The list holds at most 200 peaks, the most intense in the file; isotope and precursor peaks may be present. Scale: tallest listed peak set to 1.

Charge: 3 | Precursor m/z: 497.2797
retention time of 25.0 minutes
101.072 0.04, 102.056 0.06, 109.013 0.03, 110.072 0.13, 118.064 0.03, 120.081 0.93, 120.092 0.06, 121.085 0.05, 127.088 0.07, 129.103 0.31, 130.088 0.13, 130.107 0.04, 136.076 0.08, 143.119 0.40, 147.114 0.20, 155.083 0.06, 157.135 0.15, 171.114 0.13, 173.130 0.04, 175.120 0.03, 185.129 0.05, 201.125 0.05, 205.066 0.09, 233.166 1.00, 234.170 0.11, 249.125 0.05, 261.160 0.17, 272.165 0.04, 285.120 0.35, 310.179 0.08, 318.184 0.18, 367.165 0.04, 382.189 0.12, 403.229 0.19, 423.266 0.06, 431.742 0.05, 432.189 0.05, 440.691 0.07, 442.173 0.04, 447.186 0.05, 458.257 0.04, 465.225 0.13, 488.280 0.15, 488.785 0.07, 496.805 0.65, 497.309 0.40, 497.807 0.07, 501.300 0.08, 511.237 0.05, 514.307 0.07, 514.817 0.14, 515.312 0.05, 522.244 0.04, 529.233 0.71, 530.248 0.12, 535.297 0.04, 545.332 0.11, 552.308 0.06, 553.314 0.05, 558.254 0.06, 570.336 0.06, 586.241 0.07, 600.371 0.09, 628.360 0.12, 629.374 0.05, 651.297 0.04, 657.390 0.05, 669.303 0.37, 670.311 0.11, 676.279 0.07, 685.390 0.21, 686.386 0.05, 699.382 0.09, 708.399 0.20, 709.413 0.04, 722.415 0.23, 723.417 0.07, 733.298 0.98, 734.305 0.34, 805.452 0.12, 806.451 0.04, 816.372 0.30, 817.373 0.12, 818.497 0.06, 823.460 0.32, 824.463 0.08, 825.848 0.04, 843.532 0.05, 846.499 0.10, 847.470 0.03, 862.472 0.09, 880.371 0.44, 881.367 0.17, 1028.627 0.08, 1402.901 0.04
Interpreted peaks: 147.114 y(1) +K, 545.332 y(5), 708.399 y(6) +Y, 805.452 y(7) +P, 403.229 y(7) 2+, 862.472 y(8) +G, 431.742 y(8) 2+, 458.257 b(4), 628.360 b(6) +AV, 685.390 b(7) +G, 129.103 y(1)-H2O, 130.088 y(1)-NH3, 127.088 b(2)-NH3 2+, 600.371 a(6), 657.390 a(7), 136.076 imm Y, 130.107 y(1)-H2O iso1, 806.451 y(7) iso1
Top candidate: LRGMAVGPYADLVK
Confidence: fairly high, 90%
Elemental formula: C67H112N18O18S
Calculated mass: 1488.8123 Da
Explained intensity: 15%
Bond coverage: 6 of 13
Measured neutral mass: 1488.817 Da
Order taken from the database: L1-M4, A5-V6, A10-V13
Probably mixed in: GLTGLEIYK (2+, m/z 497.29): 171.114 b(2), 272.165 b(3), 310.179 y(2), 423.266 y(3), 552.308 y(4), 722.415 y(6), 823.460 y(7)

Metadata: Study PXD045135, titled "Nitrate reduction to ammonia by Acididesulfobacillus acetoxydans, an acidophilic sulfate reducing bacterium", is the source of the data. The sample was sourced from Acididesulfobacillus acetoxydans. Sample details: strain: DSM 29876; material: cells; medium: anoxic basal medium with glycerol and yeast extract; time: mid-exponential phase; treatment: sulfate as electron acceptor (20 mM sulfate). Proteins were subjected to digestion with trypsin. Acquired on Orbitrap Exploris 480 with HCD.